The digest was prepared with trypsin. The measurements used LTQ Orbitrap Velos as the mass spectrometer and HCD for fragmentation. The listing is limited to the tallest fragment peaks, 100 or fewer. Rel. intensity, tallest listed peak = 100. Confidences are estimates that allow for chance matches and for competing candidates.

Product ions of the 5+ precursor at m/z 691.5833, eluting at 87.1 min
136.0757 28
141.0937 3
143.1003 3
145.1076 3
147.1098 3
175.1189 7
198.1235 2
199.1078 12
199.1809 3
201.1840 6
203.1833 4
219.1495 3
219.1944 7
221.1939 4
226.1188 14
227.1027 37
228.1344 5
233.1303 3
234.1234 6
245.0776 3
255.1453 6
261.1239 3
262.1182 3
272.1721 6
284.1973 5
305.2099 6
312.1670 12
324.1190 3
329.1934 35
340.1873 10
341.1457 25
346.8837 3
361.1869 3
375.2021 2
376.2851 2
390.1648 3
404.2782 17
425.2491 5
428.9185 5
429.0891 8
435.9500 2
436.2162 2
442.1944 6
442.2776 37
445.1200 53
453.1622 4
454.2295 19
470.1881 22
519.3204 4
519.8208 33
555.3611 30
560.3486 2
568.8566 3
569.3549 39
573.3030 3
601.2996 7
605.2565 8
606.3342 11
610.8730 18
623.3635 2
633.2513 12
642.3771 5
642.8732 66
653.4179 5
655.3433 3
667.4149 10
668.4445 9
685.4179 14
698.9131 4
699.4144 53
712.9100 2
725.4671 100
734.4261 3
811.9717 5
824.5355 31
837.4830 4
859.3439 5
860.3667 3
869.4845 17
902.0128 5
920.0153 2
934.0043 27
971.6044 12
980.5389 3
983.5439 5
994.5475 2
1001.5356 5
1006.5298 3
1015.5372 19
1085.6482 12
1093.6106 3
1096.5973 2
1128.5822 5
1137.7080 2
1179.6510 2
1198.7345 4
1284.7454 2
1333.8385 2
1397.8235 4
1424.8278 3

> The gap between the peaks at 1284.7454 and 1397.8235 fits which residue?
Observed 113.0781, residue mass 113.0841, matched to leucine or isoleucine (L/I).

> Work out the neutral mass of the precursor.
The m/z less the proton mass (1.00728), all multiplied by 5, is 3452.880 Da.

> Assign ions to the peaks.
Imm-Y at 136.08 | y1 at 175.12 | internal PQ-CO at 198.12 | internal PE-CO at 199.11 | internal PQ at 226.12 | internal PE at 227.10 | internal IN at 228.13 | internal M[Oxidation]I-CO at 233.13 | internal NF-CO at 234.12 | internal DE at 245.08 | y2-NH3 at 255.15 | internal M[Oxidation]I at 261.12 | internal NF at 262.12 | y2 at 272.17 | internal GLL at 284.20 | whole tag at 305.21 | y3-NH3 at 312.17 | y3 at 329.19 | internal PEI at 340.19 | internal PQD at 341.15 | internal NFV at 361.19 | internal INF at 375.20 | a1 at 376.29 | internal EYP at 390.16 | b1 at 404.28 | y4-NH3 at 425.25 | y4 at 442.28 | internal IPQD at 454.23 | internal PQDE at 470.19 | b4(2+) at 519.82 | y5 at 555.36 | b5-H2O(2+) at 560.35 | b5(2+) at 569.35 | internal PEINF at 601.30 | b3 at 606.33 | internal PQDEY at 633.25 | b6(2+) at 642.87 | y6 at 668.44 | b7(2+) at 699.41 | y13(2+) at 712.91 | y7 at 725.47 | internal SDK[iTRAQ8plex]V at 734.43 | b9(2+) at 811.97 | y8 at 824.54 | b10(2+) at 869.48 | b11(2+) at 934.00 | y9 at 971.60 | b12-H2O(2+) at 1006.53 | b12(2+) at 1015.54 | y10 at 1085.65 | b14(2+) at 1128.58 | b5 at 1137.71 | y11 at 1198.73 | b6 at 1284.75 | b7-CH4SO at 1333.84 | b7 at 1397.82 | y13 at 1424.83

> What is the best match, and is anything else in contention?
[iTRAQ8plex]-VSDK[iTRAQ8plex]VM[Oxidation]IPQDEYPEINFVGLLIGPR [high]